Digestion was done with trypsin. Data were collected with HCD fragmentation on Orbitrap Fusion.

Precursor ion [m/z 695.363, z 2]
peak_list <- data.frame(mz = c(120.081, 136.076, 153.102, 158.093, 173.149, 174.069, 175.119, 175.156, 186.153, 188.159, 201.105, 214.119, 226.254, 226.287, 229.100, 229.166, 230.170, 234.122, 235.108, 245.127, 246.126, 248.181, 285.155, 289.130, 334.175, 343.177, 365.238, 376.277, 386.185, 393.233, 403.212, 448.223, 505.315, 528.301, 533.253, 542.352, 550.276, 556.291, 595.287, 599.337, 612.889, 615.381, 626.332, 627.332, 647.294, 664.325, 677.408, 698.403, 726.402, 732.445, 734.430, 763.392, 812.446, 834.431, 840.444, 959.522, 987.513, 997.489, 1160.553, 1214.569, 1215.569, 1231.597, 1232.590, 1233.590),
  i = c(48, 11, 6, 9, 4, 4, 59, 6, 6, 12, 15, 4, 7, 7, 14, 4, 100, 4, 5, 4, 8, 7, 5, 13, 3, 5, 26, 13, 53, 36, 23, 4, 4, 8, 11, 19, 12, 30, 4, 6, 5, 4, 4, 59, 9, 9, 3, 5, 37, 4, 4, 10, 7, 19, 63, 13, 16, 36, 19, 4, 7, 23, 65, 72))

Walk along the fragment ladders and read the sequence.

With m/z 695.363 and charge 2+, the precursor has a neutral mass of 1388.711 Da.

y series, reading in from the C-terminus, initial value water plus a proton (19.018):
y1 175.119: +156.101 = R
y3 403.212: +228.093 = a mass that would fit D + L/I, or E + V, or M + P, or N + N
y4 550.276: +147.064 = F
y5 664.325: +114.049 = N
y6 763.392: +99.067 = V
y7 834.431: +71.039 = A
y8 997.489: +163.058 = Y
Interval from the last y ion to the full peptide (MH+): 392.23 = Y with the terminal +229.16

Here is the b series, read from the N-terminus and starting from a proton (1.007):
b1 393.233: +392.226 = Y with the terminal +229.16
b2 556.291: +163.058 = Y
b3 627.332: +71.041 = A
b4 726.402: +99.070 = V
b5 840.444: +114.042 = N
b6 987.513: +147.069 = F
The last b ion falls 384.20 short of MH+ minus water, which corresponds to a gap that this step does not resolve

Sequence with mass gaps: (tmt)-YYAVNF[gap 228.093]R.

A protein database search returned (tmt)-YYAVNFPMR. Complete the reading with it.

228.093 Da is PM, whose residues add up to 228.093.
Peptide mass: 1388.711 Da (calculated).

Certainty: confident, 99%
Interpreted peaks: imm F at 120.08, imm Y at 136.08, y1-NH3 at 158.09, y1 at 175.12, PM-CO internal at 201.11, VN internal at 214.12, PM internal at 229.10, cleaved tag at 230.17, YA internal at 235.11, FP internal at 245.13, AVN internal at 285.16, y2-NH3 at 289.13, YAV internal at 334.18, a1 at 365.24, y3-NH3 at 386.19, b1 at 393.23, y3 at 403.21, a2 at 528.30, y4-NH3 at 533.25, y4 at 550.28, b2 at 556.29, a3 at 599.34, b3 at 627.33, y5-NH3 at 647.29, y5 at 664.33, a4 at 698.40, b4 at 726.40, y6 at 763.39, a5 at 812.45, y7 at 834.43, b5 at 840.44, a6 at 959.52, b6 at 987.51, y8 at 997.49